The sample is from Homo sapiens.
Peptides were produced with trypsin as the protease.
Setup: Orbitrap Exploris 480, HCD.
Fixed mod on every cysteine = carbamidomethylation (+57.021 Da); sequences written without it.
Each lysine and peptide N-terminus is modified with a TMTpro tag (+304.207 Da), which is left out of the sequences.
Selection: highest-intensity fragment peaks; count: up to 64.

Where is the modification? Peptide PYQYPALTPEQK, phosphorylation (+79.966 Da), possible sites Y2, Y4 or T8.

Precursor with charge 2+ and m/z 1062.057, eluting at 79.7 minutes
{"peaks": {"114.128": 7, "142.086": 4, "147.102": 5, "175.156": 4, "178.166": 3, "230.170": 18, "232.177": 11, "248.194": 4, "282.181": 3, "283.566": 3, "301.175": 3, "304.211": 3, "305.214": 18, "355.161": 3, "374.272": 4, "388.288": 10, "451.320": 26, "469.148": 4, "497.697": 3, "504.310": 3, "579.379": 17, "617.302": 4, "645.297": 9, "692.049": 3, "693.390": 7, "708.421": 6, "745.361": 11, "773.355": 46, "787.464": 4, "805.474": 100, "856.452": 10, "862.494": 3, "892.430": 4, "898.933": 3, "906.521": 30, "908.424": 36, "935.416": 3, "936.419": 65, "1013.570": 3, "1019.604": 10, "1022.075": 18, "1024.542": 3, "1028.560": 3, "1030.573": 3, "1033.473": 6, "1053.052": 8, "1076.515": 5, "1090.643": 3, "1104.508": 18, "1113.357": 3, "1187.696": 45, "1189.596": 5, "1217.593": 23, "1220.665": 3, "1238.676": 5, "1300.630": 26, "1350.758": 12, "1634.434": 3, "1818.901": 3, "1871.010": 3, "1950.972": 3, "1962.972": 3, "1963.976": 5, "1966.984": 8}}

Fits Y2, not Y4: b(2) at 645.297, b(3) at 773.355 and y(9) at 1350.758. A fit to b(3) at 773.355, b(4) at 936.419 and y(8) at 1187.696 is obtained with Y2 and not with T8. Y2 carries the modification: PY(ph)QYPALTPEQK.

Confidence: 0.99
Labelled peaks:
451.320,y(1)
579.379,y(2)
708.421,y(3)
805.474,y(4)
906.521,y(5)
1019.604,y(6)
1090.643,y(7)
1187.696,y(8)
1350.758,y(9)
645.297,b(2)
773.355,b(3)
936.419,b(4)
1033.473,b(5)
1104.508,b(6)
1217.593,b(7)
787.464,y(4)-H2O
1300.630,b(8)-H2O
374.272,a(1)
617.302,a(2)
745.361,a(3)
908.424,a(4)
1076.515,a(6)
1189.596,a(7)
1053.052,prec-H2O^2
282.181,int(PAL)
355.161,int(PEQ)
305.214,tag ion